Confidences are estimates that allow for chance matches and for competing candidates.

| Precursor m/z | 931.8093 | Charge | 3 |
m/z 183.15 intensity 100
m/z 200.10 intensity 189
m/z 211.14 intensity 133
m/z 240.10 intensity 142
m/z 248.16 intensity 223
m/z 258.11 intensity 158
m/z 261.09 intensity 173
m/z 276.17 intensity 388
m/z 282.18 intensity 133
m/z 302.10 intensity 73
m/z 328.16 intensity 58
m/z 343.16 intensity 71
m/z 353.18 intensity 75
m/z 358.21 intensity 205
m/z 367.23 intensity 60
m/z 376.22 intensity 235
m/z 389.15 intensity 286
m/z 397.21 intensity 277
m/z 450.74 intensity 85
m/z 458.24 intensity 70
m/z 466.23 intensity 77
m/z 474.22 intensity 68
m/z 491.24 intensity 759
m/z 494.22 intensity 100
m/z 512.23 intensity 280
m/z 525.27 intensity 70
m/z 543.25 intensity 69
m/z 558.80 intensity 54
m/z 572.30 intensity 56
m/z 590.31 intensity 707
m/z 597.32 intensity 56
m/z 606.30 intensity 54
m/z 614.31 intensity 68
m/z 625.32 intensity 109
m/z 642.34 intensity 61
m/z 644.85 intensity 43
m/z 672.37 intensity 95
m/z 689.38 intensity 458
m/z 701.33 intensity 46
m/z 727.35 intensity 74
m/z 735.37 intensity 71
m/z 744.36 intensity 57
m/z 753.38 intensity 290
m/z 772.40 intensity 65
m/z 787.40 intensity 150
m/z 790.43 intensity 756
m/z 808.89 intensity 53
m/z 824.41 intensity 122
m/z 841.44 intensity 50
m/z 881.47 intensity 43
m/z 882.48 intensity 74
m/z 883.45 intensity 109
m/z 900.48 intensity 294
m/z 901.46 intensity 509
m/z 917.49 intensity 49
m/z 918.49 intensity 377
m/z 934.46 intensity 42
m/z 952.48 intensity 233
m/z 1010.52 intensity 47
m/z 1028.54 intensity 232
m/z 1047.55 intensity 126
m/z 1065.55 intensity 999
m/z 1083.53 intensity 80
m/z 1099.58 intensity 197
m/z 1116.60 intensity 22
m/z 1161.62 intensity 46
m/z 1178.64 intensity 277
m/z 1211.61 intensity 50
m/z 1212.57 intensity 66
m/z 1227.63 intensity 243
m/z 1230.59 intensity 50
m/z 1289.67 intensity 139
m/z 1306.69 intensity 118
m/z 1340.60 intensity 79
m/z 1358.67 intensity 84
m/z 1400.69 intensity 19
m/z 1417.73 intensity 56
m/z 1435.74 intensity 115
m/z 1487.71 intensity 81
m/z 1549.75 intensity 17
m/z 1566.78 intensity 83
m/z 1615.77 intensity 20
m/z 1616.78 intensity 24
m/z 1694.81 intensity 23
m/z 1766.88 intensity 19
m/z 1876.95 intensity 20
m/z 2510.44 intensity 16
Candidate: FKPLADDLQAQMEQLFQTVVDQTK (very high, 99%)
Modifications: none
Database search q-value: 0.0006
From protein: Type-4 ice-structuring protein LS-12 (AFP4, B5XDA4)
Protein's organism: Salmo salar
Neutral mass: 2792.406 Da
Peak assignments:
m/z 183.15: internal-PL-CO
m/z 200.10: internal-QA
m/z 211.14: internal-PL
m/z 240.10: internal-EQ-H2O
m/z 248.16: y2
m/z 258.11: internal-EQ
m/z 261.09: internal-ME
m/z 276.17: b2
m/z 282.18: internal-PLA
m/z 302.10: internal-ADD
m/z 328.16: internal-QAQ
m/z 343.16: internal-VDQ
m/z 358.21: y3-H2O
m/z 376.22: y3
m/z 389.15: internal-QME
m/z 397.21: internal-PLAD
m/z 450.74: b8++
m/z 474.22: y4-NH3
m/z 491.24: y4
m/z 512.23: internal-PLADD
m/z 572.30: y5-H2O
m/z 590.31: y5
m/z 625.32: internal-PLADDL
m/z 644.85: y11-H2O++
m/z 672.37: b6
m/z 689.38: y6
m/z 744.36: b13++
m/z 787.40: b7
m/z 790.43: y7
m/z 882.48: b8-H2O
m/z 883.45: y15++
m/z 900.48: b8
m/z 901.46: y8-NH3
m/z 918.49: y8
m/z 1028.54: b9
m/z 1047.55: y9-H2O
m/z 1065.55: y9
m/z 1099.58: b10
m/z 1161.62: y10-NH3
m/z 1178.64: y10
m/z 1227.63: b11
m/z 1289.67: y11-NH3
m/z 1306.69: y11
m/z 1358.67: b12
m/z 1417.73: y12-H2O
m/z 1435.74: y12
m/z 1487.71: b13
m/z 1549.75: y13-NH3
m/z 1566.78: y13
m/z 1615.77: b14
m/z 1616.78: b14 M+1

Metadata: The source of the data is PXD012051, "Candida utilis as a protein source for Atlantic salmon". Taxonomy: Salmo salar. Digest: trypsin. Mass spectrometer: Q Exactive.